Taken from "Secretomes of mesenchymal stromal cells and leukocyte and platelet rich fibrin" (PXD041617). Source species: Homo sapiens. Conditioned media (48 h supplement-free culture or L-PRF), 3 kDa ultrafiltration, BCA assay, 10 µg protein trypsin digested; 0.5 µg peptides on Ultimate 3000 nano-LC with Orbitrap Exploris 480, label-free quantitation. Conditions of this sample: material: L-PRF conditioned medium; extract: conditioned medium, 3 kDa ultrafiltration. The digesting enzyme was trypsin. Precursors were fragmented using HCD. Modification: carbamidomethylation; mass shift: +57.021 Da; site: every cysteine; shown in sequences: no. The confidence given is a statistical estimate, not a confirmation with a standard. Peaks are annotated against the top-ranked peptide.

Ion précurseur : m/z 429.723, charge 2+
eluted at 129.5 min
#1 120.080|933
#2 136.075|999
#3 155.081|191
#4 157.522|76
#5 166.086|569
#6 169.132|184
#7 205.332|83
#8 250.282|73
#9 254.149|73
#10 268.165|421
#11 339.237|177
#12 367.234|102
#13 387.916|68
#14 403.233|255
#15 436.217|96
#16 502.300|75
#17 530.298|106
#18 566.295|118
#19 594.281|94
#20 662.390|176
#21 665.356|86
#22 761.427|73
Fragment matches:
166.086	y1
254.149	b3
367.234	b4
530.298	b5
169.132	a2
339.237	a4
502.300	a5
155.081	int. PG
268.165	int. PGL
120.080	F immonium
136.075	Y immonium
Best match: VPGLYYF 0.95
Calculated mass: 857.4323 Da
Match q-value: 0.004
Peptide ends: one end was not made by the enzyme